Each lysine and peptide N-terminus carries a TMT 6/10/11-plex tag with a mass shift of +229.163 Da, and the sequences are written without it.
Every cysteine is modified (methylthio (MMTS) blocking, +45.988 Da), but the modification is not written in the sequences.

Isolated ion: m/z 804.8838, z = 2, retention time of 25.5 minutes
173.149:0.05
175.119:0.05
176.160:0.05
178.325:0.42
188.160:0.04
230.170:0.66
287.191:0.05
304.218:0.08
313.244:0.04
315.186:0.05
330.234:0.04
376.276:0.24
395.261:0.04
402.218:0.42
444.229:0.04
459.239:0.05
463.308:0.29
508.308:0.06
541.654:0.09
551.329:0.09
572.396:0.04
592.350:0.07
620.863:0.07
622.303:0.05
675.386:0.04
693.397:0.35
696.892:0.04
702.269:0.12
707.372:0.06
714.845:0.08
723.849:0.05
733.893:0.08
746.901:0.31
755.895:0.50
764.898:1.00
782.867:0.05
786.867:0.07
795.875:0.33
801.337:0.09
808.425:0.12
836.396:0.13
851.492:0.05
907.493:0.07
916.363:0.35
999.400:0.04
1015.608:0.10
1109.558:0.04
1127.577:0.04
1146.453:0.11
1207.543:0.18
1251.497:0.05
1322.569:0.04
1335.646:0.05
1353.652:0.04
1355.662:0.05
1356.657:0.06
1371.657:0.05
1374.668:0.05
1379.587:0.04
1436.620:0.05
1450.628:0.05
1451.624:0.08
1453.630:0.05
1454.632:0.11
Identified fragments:
376.276 y1
463.308 y2
592.350 y3
693.397 y4
808.425 y5
907.493 y6
1207.543 y8
1322.569 y9
287.191 b1
402.218 b2
459.239 b3
702.269 b4
801.337 b5
916.363 b6
1146.453 b8
675.386 y4-H2O
999.400 b7-H2O
755.895 precursor-H3PO4^2
795.875 precursor-H2O^2
230.170 tag ion
Best candidate: GDGY[+79.9663]VDTESK, 0.99
Mods: phosphorylation on Y4
Elemental formula: C60[13C]8H108N13[15N]2O27P
Error: +2.8 ppm
Cleavages seen: 9 of 9
Taxon: Mus musculus
Observed mass: 1607.753 Da
Order taken from the database: none

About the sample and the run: Origin (species): Mus musculus. Sample details: strain: C57BL/6J; material: quadriceps muscle; extract: TiO2 phosphopeptide enrichment (acetyl-lysine flow-through); sex: male; mixed groups: young, aged, aged + Corylin, pooled reference. Digestion protease: trypsin. Acquisition instrument: Orbitrap Fusion Lumos.